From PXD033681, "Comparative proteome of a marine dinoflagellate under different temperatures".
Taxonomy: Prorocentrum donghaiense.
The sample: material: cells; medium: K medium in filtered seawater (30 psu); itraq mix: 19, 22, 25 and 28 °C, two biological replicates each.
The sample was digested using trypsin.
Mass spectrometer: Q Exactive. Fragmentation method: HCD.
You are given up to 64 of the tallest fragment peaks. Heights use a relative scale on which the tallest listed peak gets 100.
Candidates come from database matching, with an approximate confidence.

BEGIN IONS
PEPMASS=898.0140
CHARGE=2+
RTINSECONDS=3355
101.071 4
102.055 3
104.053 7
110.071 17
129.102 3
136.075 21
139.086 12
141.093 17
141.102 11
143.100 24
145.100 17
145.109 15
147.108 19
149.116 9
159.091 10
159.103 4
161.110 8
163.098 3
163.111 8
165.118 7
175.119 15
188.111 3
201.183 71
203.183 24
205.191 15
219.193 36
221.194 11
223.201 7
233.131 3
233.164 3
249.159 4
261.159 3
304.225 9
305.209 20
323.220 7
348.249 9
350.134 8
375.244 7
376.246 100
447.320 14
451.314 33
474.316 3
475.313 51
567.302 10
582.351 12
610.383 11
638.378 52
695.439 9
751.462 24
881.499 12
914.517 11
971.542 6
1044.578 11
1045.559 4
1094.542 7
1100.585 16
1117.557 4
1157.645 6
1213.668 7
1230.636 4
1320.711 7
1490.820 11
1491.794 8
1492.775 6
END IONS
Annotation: 102.055 -> immonium E, 104.053 -> immonium M, 136.075 -> immonium Y, 305.209 -> cleaved tag, 348.249 -> a1+, 350.134 -> internal YGE, 376.246 -> b1+, 447.320 -> a2+, 451.314 -> y1+, 475.313 -> b2+, 582.351 -> y2+, 610.383 -> a3+, 638.378 -> b3+, 695.439 -> y3+, 751.462 -> b4+, 881.499 -> y5+, 914.517 -> b5+, 971.542 -> b6+, 1044.578 -> y6+, 1100.585 -> b7+, 1157.645 -> y7+, 1213.668 -> b8+, 1320.711 -> y8+
Leading candidate: (+304.21)-AVYLYGELMK(+304.21) (0.75)